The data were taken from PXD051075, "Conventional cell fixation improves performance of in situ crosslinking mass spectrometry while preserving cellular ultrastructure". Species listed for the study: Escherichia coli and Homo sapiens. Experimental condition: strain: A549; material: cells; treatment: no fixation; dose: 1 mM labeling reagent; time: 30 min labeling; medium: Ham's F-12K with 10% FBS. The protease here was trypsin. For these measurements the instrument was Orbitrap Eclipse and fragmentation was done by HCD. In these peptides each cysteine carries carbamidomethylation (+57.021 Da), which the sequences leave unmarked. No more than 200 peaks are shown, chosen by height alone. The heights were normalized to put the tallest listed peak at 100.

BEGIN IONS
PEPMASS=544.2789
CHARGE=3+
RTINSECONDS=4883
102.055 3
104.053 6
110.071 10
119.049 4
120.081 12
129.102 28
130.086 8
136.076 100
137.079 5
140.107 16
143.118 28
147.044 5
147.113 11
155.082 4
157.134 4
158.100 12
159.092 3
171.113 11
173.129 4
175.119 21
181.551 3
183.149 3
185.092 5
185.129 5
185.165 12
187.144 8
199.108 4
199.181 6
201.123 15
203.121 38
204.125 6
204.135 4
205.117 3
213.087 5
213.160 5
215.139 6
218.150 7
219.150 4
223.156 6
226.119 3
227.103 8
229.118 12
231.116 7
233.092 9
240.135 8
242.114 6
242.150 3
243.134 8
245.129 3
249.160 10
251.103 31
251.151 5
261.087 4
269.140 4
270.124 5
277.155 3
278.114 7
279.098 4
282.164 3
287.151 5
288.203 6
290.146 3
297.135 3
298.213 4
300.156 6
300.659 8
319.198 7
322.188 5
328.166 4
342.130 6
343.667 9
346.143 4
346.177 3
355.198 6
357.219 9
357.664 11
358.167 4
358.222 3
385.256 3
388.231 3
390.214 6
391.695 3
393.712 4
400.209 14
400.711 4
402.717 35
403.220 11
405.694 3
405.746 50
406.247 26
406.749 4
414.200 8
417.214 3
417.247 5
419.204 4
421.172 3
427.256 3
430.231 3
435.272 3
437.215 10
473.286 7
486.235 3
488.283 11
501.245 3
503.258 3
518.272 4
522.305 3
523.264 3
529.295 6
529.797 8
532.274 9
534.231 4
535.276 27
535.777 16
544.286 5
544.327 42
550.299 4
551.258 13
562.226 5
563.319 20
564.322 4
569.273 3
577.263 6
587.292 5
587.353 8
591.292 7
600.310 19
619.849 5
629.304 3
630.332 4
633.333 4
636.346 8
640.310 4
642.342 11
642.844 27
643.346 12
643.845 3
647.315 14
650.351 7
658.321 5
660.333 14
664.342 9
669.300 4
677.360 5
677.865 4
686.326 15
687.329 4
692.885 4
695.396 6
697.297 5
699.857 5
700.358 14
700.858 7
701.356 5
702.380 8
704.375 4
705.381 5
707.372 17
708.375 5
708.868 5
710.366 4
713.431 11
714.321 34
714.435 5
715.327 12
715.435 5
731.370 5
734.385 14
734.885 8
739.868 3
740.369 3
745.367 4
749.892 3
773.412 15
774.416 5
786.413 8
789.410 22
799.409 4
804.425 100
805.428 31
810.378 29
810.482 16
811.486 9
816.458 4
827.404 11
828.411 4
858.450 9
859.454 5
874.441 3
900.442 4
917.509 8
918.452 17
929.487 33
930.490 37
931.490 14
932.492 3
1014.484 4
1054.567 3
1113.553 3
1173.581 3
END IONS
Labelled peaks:
mz,ion
804.425,y8
136.076,imm. Y
402.717,y8++
714.321,b5
805.428,y8 isotope
810.378,b6-NH3
129.102,y1-H2O
563.319,y5
707.372,y7
201.123,y2-NH3
686.326,a5
734.385,y13++
551.258,NDK(+56.03)H internal
715.327,b5 isotope
120.081,imm. F
357.664,b5++
147.113,y1
403.220,y8++ isotope
827.404,b6
437.215,DK(+56.03)H internal
110.071,imm. H
917.509,y9
734.885,y13++ isotope
414.200,NDK(+56.03) internal
786.413,y8-H2O
130.086,y1-NH3
319.198,y3
650.351,y6
278.114,b2
218.150,y2
355.198,IPGS internal
242.114,PGS internal
577.263,b4
697.297,b5-NH3
137.079,imm. Y isotope
677.360,y12++
708.375,y7 isotope
619.849,y11++
550.299,DK(+56.03)HI internal
261.087,b2-NH3
677.865,y12++ isotope
393.712,y8-H2O++
564.322,y5 isotope
799.409,a6
687.329,a5 isotope
828.411,b6 isotope
358.167,b5++ isotope
328.166,PFT-H2O internal
435.272,K(+56.03)HI internal
1054.567,y10
486.235,PGSPF internal
405.694,b6-NH3++
282.164,y5++
417.214,PFTA internal
346.177,PFT internal
Candidate: YNDK(+56.03)HIPGSPFTAK
Chance of being right: 0.80